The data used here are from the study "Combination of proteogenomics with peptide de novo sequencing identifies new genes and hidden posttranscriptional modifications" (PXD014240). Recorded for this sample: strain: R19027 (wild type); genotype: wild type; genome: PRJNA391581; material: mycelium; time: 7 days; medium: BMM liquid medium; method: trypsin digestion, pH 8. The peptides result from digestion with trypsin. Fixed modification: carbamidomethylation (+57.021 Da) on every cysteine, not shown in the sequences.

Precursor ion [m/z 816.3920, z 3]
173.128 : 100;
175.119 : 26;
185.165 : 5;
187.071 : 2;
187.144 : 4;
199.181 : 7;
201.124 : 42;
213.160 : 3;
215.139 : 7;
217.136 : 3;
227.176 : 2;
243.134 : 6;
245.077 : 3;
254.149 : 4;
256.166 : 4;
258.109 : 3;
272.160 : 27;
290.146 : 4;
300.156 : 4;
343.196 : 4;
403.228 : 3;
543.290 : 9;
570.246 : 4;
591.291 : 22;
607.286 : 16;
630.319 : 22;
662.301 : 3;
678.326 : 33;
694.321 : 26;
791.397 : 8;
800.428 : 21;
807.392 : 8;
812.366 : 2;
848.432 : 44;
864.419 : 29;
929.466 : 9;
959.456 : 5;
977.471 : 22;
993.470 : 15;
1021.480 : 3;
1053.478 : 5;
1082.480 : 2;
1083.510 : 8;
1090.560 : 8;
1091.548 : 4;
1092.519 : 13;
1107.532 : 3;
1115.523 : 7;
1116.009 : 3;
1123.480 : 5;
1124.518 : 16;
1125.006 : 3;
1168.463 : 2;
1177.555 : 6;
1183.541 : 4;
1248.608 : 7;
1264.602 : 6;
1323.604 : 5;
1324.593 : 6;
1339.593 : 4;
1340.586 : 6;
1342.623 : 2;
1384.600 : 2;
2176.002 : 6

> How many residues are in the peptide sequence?
Peptide length = 23 residues.

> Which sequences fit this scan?
SIAADELM[+15.9949]HNTGTLEGLSGMLDR - 98%

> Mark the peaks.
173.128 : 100 a2;
175.119 : 26 y1;
185.165 : 5 none;
187.071 : 2 int(AD);
187.144 : 4 int(TL-CO);
199.181 : 7 none;
201.124 : 42 b2;
213.160 : 3 none;
215.139 : 7 int(TL);
217.136 : 3 none;
227.176 : 2 none;
243.134 : 6 int(EL);
245.077 : 3 int(DE);
254.149 : 4 b3-H2O;
256.166 : 4 int(IAA);
258.109 : 3 int(AAD);
272.160 : 27 b3;
290.146 : 4 y2;
300.156 : 4 int(LEG);
343.196 : 4 b4;
403.228 : 3 y3;
543.290 : 9 none;
570.246 : 4 none;
591.291 : 22 y5;
607.286 : 16 none;
630.319 : 22 none;
662.301 : 3 none;
678.326 : 33 y6;
694.321 : 26 none;
791.397 : 8 y7;
800.428 : 21 none;
807.392 : 8 none;
812.366 : 2 none;
848.432 : 44 y8;
864.419 : 29 none;
929.466 : 9 none;
959.456 : 5 y9-H2O;
977.471 : 22 y9;
993.470 : 15 none;
1021.480 : 3 none;
1053.478 : 5 none;
1082.480 : 2 none;
1083.510 : 8 none;
1090.560 : 8 y10;
1091.548 : 4 none;
1092.519 : 13 none;
1107.532 : 3 none;
1115.523 : 7 y21-NH3^2+;
1116.009 : 3 none;
1123.480 : 5 none;
1124.518 : 16 none;
1125.006 : 3 none;
1168.463 : 2 none;
1177.555 : 6 none;
1183.541 : 4 none;
1248.608 : 7 y12;
1264.602 : 6 none;
1323.604 : 5 none;
1324.593 : 6 none;
1339.593 : 4 b13-H2O;
1340.586 : 6 b13-NH3;
1342.623 : 2 none;
1384.600 : 2 none;
2176.002 : 6 y20

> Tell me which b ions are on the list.
b2, b3 and b4.

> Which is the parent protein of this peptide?
Serine aminopeptidase S33 domain-containing protein (SMACR_06635, A0A8S8ZP31), residues 191 to 213.